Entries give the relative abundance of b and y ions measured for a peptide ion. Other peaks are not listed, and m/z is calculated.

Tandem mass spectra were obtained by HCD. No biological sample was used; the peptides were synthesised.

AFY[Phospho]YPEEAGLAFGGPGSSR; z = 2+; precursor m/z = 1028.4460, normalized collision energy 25
-----
175.119  3 y1
219.113  8 b2
262.151  3 y2
462.142  100 b3
503.257  12 y5
560.279  13 y6
617.300  35 y7
625.206  46 b4
716.347  20 y15++
722.259  3 b5
764.369  34 y8
797.878  22 y16++
835.406  37 y9
851.301  7 b6
919.393  2 y17++
948.490  8 y10
980.344  10 b7
1005.511  37 y11
1051.381  10 b8
1076.548  27 y12
1108.402  5 b9
1205.591  15 y13
1221.486  7 b10
1292.523  7 b11
1334.634  6 y14
1431.686  88 y15
1439.592  3 b12
1594.750  12 y16
-----

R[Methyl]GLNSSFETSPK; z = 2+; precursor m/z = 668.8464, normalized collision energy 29
-----
147.113  7 y1
244.166  100 y2
315.172  1 b6++
331.198  17 y3
388.706  1 b7++
432.245  22 y4
453.227  6 b8++
503.751  4 b9++
629.337  8 b6
776.405  9 b7
905.448  35 b8
1006.495  16 b9
1093.527  79 b10
1166.569  2 y11
-----

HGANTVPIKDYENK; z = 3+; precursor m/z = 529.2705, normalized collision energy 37
-----
147.113  9 y1
195.088  21 b2
241.111  4 b5++
261.156  23 y2
266.125  15 b3
290.646  4 b6++
380.168  33 b4
390.198  5 y3
398.695  3 y6++
481.215  100 b5
503.764  12 y8++
553.262  20 y4
580.284  30 b6
668.289  26 y5
677.337  2 b7
790.421  3 b8
796.384  29 y6
909.468  9 y7
1006.520  35 y8
-----

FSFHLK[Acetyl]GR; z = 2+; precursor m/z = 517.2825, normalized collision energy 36
-----
175.119  14 y1
232.140  13 y2
235.108  13 b2
326.698  92 y5++
400.232  23 y6++
402.246  44 y3
443.748  23 y7++
515.330  100 y4
519.235  6 b4
632.319  3 b5
652.389  63 y5
799.457  27 y6
886.489  17 y7
-----

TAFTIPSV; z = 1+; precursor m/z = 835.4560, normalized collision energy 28
-----
173.092  13 b2
205.118  5 y2
302.171  100 y3
320.160  25 b3
415.255  12 y4
421.208  68 b4
534.292  20 b5
-----

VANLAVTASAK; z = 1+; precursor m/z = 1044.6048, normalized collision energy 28
-----
147.113  2 y1
218.150  2 y2
285.156  20 b3
305.182  14 y3
376.219  29 y4
398.240  23 b4
469.277  69 b5
477.267  100 y5
568.345  27 b6
576.335  42 y6
647.372  29 y7
669.393  19 b7
740.430  20 b8
760.456  10 y8
827.462  15 b9
874.499  12 y9
898.499  7 b10
945.536  5 y10
-----

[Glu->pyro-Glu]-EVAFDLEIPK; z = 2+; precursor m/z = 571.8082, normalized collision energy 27
-----
147.113  15 y1
211.108  6 b2
244.166  99 y2
282.145  20 b3
357.250  11 y3
429.213  14 b4
431.239  21 y7++
466.758  10 y8++
486.292  12 y4
544.240  22 b5
599.376  25 y5
657.324  10 b6
714.403  100 y6
786.367  12 b7
861.472  14 y7
932.509  11 y8
-----

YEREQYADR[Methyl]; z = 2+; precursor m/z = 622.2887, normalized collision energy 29
-----
189.135  66 y1
449.214  10 b3
476.236  50 y7++
538.262  9 y4
578.257  4 b4
666.321  6 y5
706.315  3 b5
795.363  17 y6
869.379  4 b6
940.416  5 b7
1055.443  100 b8
-----

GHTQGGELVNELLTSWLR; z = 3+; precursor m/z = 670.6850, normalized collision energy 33
-----
175.119  28 y1
195.088  8 b2
288.203  9 y2
296.135  2 b3
390.685  2 b8++
424.194  5 b4
440.220  7 b9++
474.282  15 y3
497.241  6 b10++
538.237  3 b6
561.314  37 y4
561.762  14 b11++
662.362  100 y5
667.279  31 b7
775.446  89 y6
780.363  51 b8
879.432  31 b9
888.530  36 y7
993.475  8 b10
1017.573  11 y8
1122.517  17 b11
1131.616  21 y9
1235.601  4 b12
-----

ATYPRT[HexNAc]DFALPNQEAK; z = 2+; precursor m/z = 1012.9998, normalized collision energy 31
-----
147.113  7 y1
218.150  35 y2
347.193  15 y3
475.251  15 y4
589.294  5 y5
686.347  100 y6
799.431  6 y7
845.426  8 y13++
1008.463  23 b7
1017.536  17 y9
1226.569  18 b9
1339.653  75 b10
1550.749  8 b12
-----

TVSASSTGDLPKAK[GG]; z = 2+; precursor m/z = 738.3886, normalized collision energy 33
-----
201.123  35 b2
261.156  10 y1
288.155  15 b3
332.193  15 y2
359.193  5 b4
446.225  5 b5
460.288  8 y3
515.780  2 y9++
533.257  2 b6
557.341  100 y4
559.296  2 y10++
638.331  2 y12++
670.425  27 y5
785.452  11 y6
806.353  2 b9
842.473  31 y7
943.521  26 y8
1016.490  2 b11
1030.553  27 y9
1117.585  30 y10
1188.622  11 y11
1215.622  2 b13
1275.654  37 y12
-----

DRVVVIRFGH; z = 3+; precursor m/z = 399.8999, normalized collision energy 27
-----
156.077  44 y1
272.135  6 b2
315.180  6 y5++
360.167  11 y3
364.714  11 y6++
371.204  17 b3
414.248  6 y7++
419.767  22 b7++
463.782  6 y8++
470.272  39 b4
516.268  11 y4
521.811  100 b9++
569.341  22 b5
629.352  22 y5
728.420  11 y6
-----